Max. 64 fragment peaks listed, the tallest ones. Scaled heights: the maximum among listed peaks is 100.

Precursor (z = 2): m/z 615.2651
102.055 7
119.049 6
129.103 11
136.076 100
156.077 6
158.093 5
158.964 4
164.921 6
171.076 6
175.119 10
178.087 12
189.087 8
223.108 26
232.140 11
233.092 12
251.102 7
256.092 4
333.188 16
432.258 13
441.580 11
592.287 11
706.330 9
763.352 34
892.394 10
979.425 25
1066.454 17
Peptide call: YSSEGNC(cam)VTGR
Estimated probability: 99%
Modified residues: carbamidomethylation on C7 | Calculated monoisotopic mass: 1228.5143 Da | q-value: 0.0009 | Taxon: Rattus norvegicus | Precursor neutral mass: 1228.516 Da | Order not shown by the fragments: none
Peak labels: 136.08 immonium Y, 763.35 y7, 223.11 a2, 979.43 y9, 1066.45 y10, 333.19 y3, 432.26 y4, 233.09 b2-H2O, 232.14 y2, 592.29 y5, 175.12 y1, 892.39 y8, 706.33 y6, 102.06 immonium E, 251.10 b2, 158.09 y1-NH3

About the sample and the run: In terms of species, the sample is from Rattus norvegicus. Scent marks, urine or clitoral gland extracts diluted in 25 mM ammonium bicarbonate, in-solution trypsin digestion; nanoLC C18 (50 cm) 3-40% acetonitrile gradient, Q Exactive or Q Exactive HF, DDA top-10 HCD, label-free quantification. Sample conditions: method: nanoLC-MS/MS, data-dependent acquisition, label-free. The digestion used trypsin.